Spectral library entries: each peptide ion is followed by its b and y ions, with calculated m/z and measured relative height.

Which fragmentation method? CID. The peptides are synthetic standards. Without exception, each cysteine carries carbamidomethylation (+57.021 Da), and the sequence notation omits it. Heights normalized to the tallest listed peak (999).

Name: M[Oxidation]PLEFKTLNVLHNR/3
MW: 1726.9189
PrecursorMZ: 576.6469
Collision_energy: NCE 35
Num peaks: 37
175.119 104 y1
213.614 51 y3(2+)
245.095 107 b2
270.156 81 y4(2+)
289.162 111 y2
319.690 71 y5(2+)
358.180 166 b3
376.712 114 y6(2+)
426.221 641 y3
432.220 52 b7(2+)
433.254 157 y7(2+)
483.778 450 y8(2+)
487.222 214 b4
488.762 206 b8(2+)
539.305 999 y4
545.784 379 b9(2+)
595.318 129 b10(2+)
621.359 422 y10(2+)
634.291 116 b5
638.373 377 y5
651.860 84 b11(2+)
685.881 600 y11(2+)
720.389 95 b12(2+)
742.423 965 y12(2+)
752.416 313 y6
762.385 84 b6
777.411 141 b13(2+)
790.949 451 y13(2+)
863.433 31 b7
865.500 80 y7
966.548 83 y8
976.517 47 b8
1090.560 19 b9
1094.643 7 y9
1189.629 16 b10
1241.711 2 y10
1302.713 4 b11

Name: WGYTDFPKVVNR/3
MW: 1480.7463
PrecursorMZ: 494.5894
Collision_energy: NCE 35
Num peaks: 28
175.119 6 y1
194.619 6 y3(2+)
244.108 93 b2
244.153 93 y4(2+)
289.162 42 y2
308.200 89 y5(2+)
356.727 322 y6(2+)
388.230 84 y3
407.171 44 b3
430.261 876 y7(2+)
487.775 170 y8(2+)
498.235 2 b8(2+)
508.219 4 b4
538.298 409 y9(2+)
547.769 3 b9(2+)
597.303 13 b10(2+)
615.394 10 y5
619.830 735 y10(2+)
623.246 80 b5
648.341 999 y11(2+)
654.325 9 b11(2+)
712.446 11 y6
770.314 3 b6
859.515 3 y7
867.367 2 b7
995.462 2 b8
1075.589 1 y9
1094.531 1 b9

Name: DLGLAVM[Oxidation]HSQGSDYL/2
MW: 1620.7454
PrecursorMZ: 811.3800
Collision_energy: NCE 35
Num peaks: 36
229.118 10 b2
286.140 51 b3
295.165 75 y2
399.224 67 b4
410.192 25 y3
427.215 6 b8(2+)
470.261 85 b5
497.224 36 y4
527.219 13 y9(2+)
554.246 93 y5
563.271 7 b11(2+)
569.329 66 b6
606.788 51 b12(2+)
612.272 32 y11(2+)
664.301 379 b13(2+)
668.814 38 y12(2+)
682.304 64 y6
697.324 232 y13(2+)
716.365 91 b7
745.833 999 b14(2+)
753.867 219 y14(2+)
769.336 47 y7
853.424 48 b8
906.395 74 y8
940.456 77 b9
1053.431 120 y9
1068.514 329 b10
1125.536 122 b11
1152.499 85 y10
1212.568 154 b12
1223.536 152 y11
1327.595 159 b13
1336.620 3 y12
1393.642 16 y13
1490.658 3 b14
1506.726 2 y14

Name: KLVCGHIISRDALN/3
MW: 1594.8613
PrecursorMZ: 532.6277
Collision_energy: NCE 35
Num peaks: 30
171.131 4 b3(2+)
242.186 13 b2
246.145 32 y2
251.146 3 b4(2+)
317.182 1 y3
338.175 2 y6(2+)
341.255 15 b3
348.187 174 b6(2+)
404.729 183 b7(2+)
432.209 36 y4
451.259 81 y8(2+)
461.271 115 b8(2+)
501.285 84 b4
504.787 83 b9(2+)
548.299 17 y10(2+)
558.307 34 b5
582.837 31 b10(2+)
588.310 32 y5
628.314 86 y11(2+)
640.351 21 b11(2+)
675.342 218 y6
675.869 273 b12(2+)
695.366 191 b6
732.411 794 b13(2+)
734.390 999 y13(2+)
788.426 314 y7
808.450 38 b7
901.510 57 y8
921.534 1 b8
1095.591 3 y10

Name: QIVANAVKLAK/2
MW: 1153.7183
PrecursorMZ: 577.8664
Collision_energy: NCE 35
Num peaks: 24
218.150 73 y2
242.150 175 b2
315.221 4 y6(2+)
331.234 137 y3
341.218 99 b3
372.242 32 y7(2+)
407.761 141 y8(2+)
412.255 52 b4
457.295 288 y9(2+)
459.329 143 y4
469.295 31 b9(2+)
504.814 78 b10(2+)
526.298 21 b5
558.397 157 y5
597.336 39 b6
629.434 139 y6
696.404 57 b7
743.477 308 y7
814.515 520 y8
824.499 28 b8
913.583 999 y9
937.583 64 b9
1008.620 165 b10
1026.667 66 y10

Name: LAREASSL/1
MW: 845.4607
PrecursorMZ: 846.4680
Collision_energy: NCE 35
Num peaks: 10
306.166 6 y3
341.230 80 b3
377.203 2 y4
470.272 74 b4
506.246 18 y5
541.309 33 b5
628.341 44 b6
662.347 100 y6
715.373 112 b7
733.384 999 y7

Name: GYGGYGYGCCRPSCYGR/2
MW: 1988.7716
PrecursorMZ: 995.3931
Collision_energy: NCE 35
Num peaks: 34
335.135 18 b4
395.204 23 y3
498.198 50 b5
555.220 46 b6
555.234 46 y4
608.244 28 y9(2+)
626.237 22 b11(2+)
636.755 106 y10(2+)
642.266 27 y5
718.280 39 b13(2+)
718.283 39 b7
718.287 39 y11(2+)
739.319 999 y6
746.798 88 y12(2+)
775.305 33 b8
798.295 78 b14(2+)
828.329 71 y13(2+)
856.840 211 y14(2+)
879.827 59 b15(2+)
885.351 157 y15(2+)
895.420 81 y7
908.337 98 b16(2+)
935.335 103 b9
966.882 149 y16(2+)
1055.451 17 y8
1095.366 33 b10
1251.467 561 b11
1272.503 12 y10
1435.552 49 b13
1435.566 49 y11
1492.588 25 y12
1595.582 95 b14
1655.651 7 y13
1815.667 126 b16

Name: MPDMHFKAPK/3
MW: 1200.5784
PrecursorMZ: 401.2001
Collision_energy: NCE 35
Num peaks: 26
147.113 4 y1
158.105 1 y3(2+)
222.152 1 y4(2+)
229.101 23 b2
244.166 9 y2
295.687 9 y5(2+)
306.617 3 b5(2+)
315.203 13 y3
344.127 27 b3
364.216 8 y6(2+)
380.151 8 b6(2+)
429.736 59 y7(2+)
443.298 6 y4
444.199 4 b7(2+)
475.168 1 b4
479.717 9 b8(2+)
487.250 49 y8(2+)
528.244 6 b9(2+)
535.776 999 y9(2+)
590.366 8 y5
612.227 3 b5
727.425 2 y6
759.295 1 b6
858.465 2 y7
887.390 1 b7
958.427 2 b8

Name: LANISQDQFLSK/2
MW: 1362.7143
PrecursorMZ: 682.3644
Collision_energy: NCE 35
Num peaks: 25
234.145 64 y2
299.171 143 b3
347.229 60 y3
369.195 4 y6(2+)
412.255 132 b4
433.224 2 y7(2+)
476.740 6 y8(2+)
494.297 103 y4
499.287 46 b5
533.282 4 y9(2+)
590.304 205 y10(2+)
622.356 67 y5
625.822 44 y11(2+)
627.346 41 b6
737.383 140 y6
742.373 55 b7
865.441 179 y7
870.432 48 b8
952.473 999 y8
1017.500 43 b9
1065.557 126 y9
1130.584 146 b10
1179.600 69 y10
1217.616 51 b11
1250.638 5 y11

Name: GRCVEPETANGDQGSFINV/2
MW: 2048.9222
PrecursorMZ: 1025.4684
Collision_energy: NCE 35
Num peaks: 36
345.213 36 y3
374.160 26 b3
473.229 104 b4
492.282 49 y4
579.314 19 y5
586.262 17 b11(2+)
602.271 789 b5
636.335 34 y6
699.324 47 b6
736.315 21 b14(2+)
764.394 137 y7
828.367 190 b7
853.365 206 b16(2+)
879.421 87 y8
909.907 999 b17(2+)
929.415 168 b8
936.442 152 y9
966.929 539 b18(2+)
996.958 130 y18(2+)
1000.452 410 b9
1050.485 85 y10
1114.495 204 b10
1121.522 82 y11
1171.516 59 b11
1222.570 70 y12
1286.543 244 b12
1351.612 3 y13
1414.602 162 b13
1448.665 536 y14
1471.623 34 b14
1558.655 74 b15
1577.708 51 y15
1705.724 76 b16
1818.807 69 b17
1836.807 7 y17
1992.908 6 y18

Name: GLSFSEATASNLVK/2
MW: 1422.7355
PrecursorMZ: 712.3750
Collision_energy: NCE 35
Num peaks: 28
246.181 130 y2
258.145 58 b3
359.265 174 y3
366.716 1 y7(2+)
402.235 2 y8(2+)
405.213 44 b4
466.756 8 y9(2+)
473.308 631 y4
492.245 131 b5
510.272 31 y10(2+)
560.340 999 y5
583.806 117 y11(2+)
621.288 379 b6
627.322 365 y12(2+)
631.377 870 y6
692.325 337 b7
732.425 982 y7
793.373 266 b8
803.462 864 y8
864.410 326 b9
932.505 477 y9
951.442 254 b10
1019.537 764 y10
1065.485 47 b11
1166.605 158 y11
1178.569 187 b12
1253.637 111 y12
1277.637 449 b13

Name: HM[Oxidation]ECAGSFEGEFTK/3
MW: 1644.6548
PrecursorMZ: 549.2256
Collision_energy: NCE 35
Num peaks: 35
198.118 8 y3(2+)
207.576 11 b3(2+)
248.160 47 y2
285.102 18 b2
287.591 45 b4(2+)
323.110 68 b5(2+)
351.620 81 b6(2+)
355.671 24 y6(2+)
395.136 300 b7(2+)
395.229 300 y3
414.144 22 b3
429.206 308 y7(2+)
468.671 300 b8(2+)
472.722 83 y8(2+)
501.232 116 y9(2+)
524.271 484 y4
533.192 999 b9(2+)
536.751 79 y10(2+)
561.703 113 b10(2+)
574.175 99 b4
581.293 878 y5
616.766 9 y11(2+)
626.224 148 b11(2+)
645.212 192 b5
681.288 12 y12(2+)
699.758 94 b12(2+)
702.233 185 b6
710.336 541 y6
750.282 382 b13(2+)
754.805 15 y13(2+)
789.265 186 b7
857.404 232 y7
936.334 54 b8
944.436 57 y8
1001.457 51 y9